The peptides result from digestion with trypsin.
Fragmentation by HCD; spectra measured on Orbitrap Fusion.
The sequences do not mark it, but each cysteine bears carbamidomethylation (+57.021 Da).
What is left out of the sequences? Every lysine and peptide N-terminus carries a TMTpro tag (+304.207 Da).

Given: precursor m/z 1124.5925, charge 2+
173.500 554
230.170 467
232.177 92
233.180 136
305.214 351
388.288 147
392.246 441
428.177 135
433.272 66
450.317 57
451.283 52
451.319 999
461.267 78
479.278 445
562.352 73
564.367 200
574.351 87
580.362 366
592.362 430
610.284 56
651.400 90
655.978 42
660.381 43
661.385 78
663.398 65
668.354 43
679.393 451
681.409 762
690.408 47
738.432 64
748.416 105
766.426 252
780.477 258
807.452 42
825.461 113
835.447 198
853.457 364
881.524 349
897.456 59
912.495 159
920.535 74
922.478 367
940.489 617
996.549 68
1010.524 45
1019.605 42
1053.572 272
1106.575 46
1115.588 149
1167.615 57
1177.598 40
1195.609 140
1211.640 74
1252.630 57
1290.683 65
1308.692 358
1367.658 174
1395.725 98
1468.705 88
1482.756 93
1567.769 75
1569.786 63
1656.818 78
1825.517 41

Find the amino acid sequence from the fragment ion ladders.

A precursor at m/z 1124.5925 with charge 2+ means a neutral mass of 2247.170 Da.

y ladder, starting at 19.018 for water plus a proton, read from the C-terminus:
y1 451.319: +432.301 = K(+304.21)
y2 580.362: +129.043 = E
y3 681.409: +101.047 = T
y4 780.477: +99.068 = V
y5 881.524: +101.047 = T
y6 996.549: +115.025 = D
y7 1053.572: +57.023 = G
y9 1211.640: +158.068 = tentatively A + S, or G + T, order unknown
y10 1308.692: +97.052 = P
y11 1395.725: +87.033 = S
y12 1482.756: +87.031 = S
y13 1569.786: +87.030 = S
y14 1656.818: +87.032 = S
Step from the last y ion to MH+: 591.36 = tentatively M + R, after taking off the terminal +304.21, order unknown

Reading from the N-terminal end, the b series starts at a proton (1.007):
b1 392.246: +391.239 = S with the terminal +304.21
b2 479.278: +87.032 = S
b3 592.362: +113.084 = L/I
b4 679.393: +87.031 = S
b5 766.426: +87.033 = S
b6 853.457: +87.031 = S
b7 940.489: +87.032 = S
b ion 1195.609: +255.120 = unidentified residues
b ion 1252.630: +57.021 = G
b ion 1367.658: +115.028 = D
b ion 1468.705: +101.047 = T
b ion 1567.769: +99.064 = V
(MH+ - H2O) less the final b ion: 662.40 = unidentified residues

The steps fix SSLSSSSP{158.068}GDTVTEK, where a mass stands for residues that they leave open. Each L may be isoleucine.

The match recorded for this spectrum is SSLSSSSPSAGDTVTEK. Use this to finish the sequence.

158.068: SA, 158.069 by calculation
Its calculated mass is 2247.173 Da, and the precursor gives 2247.170.

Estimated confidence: near certain, 99%
Fragment annotation: 305.214 is tag ion; 392.246 is b1; 428.177 is int(PSAGD); 451.283 is a2; 451.319 is y1; 461.267 is b2-18; 479.278 is b2; 562.352 is y2-18; 564.367 is a3; 574.351 is b3-18; 580.362 is y2; 592.362 is b3; 651.400 is a4; 661.385 is b4-18; 663.398 is y3-18; 679.393 is b4; 681.409 is y3; 738.432 is a5; 748.416 is b5-18; 766.426 is b5; 780.477 is y4; 825.461 is a6; 835.447 is b6-18; 853.457 is b6; 881.524 is y5; 912.495 is a7; 922.478 is b7-18; 940.489 is b7; 996.549 is y6; 1053.572 is y7; 1115.588 is p-18^2; 1167.615 is a10; 1177.598 is b10-18; 1195.609 is b10; 1211.640 is y9; 1252.630 is b11; 1290.683 is y10-18; 1308.692 is y10; 1367.658 is b12; 1395.725 is y11; 1468.705 is b13; 1482.756 is y12; 1567.769 is b14; 1569.786 is y13; 1656.818 is y14